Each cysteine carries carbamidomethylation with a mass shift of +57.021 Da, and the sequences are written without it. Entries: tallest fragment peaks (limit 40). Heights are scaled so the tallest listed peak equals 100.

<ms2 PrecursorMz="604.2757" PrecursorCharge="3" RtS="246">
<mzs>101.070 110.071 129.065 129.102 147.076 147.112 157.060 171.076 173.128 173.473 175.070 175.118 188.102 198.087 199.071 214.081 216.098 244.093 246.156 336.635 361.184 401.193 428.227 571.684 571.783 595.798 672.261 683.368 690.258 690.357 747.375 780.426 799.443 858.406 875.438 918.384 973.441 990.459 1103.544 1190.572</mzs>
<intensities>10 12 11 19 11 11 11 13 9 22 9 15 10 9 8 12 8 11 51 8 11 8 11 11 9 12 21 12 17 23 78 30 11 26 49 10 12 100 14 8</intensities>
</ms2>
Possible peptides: {"QSSSSGSSIDQGSK(gg)DAR": 0.99}
Modifications: a diglycine remnant of ubiquitin on K14
Molecular formula: C68H115N25O33
Precursor error: -2.0 ppm
Explained intensity: 69%
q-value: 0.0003
Stretches of unproven order: Q1-S2, S3-S7, S13-K14
Identified fragments:
990.459: y8+
747.375: y6+
246.156: y2+
875.438: y7+
858.406: y7-NH3+
690.357: y5+
690.258: b8-H2O+
175.118: y1+
1103.544: y9+
973.441: y8-NH3+
595.798: y10++
361.184: y3+
157.060: internal SS-H2O
147.076: internal SS-CO
244.093: internal DQ
918.384: b10-H2O+
101.070: a1+
188.102: a2+
198.087: b2-H2O+
175.070: internal SS
199.071: b2-NH3+
1190.572: y10+
216.098: b2+

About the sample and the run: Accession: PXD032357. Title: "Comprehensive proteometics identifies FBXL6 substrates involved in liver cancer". The origin of the sample is Mus musculus. Sample conditions: material: liver tissue; health: hepatocellular carcinoma. Digest: trypsin. The measurements used Orbitrap Fusion as the mass spectrometer and HCD for fragmentation.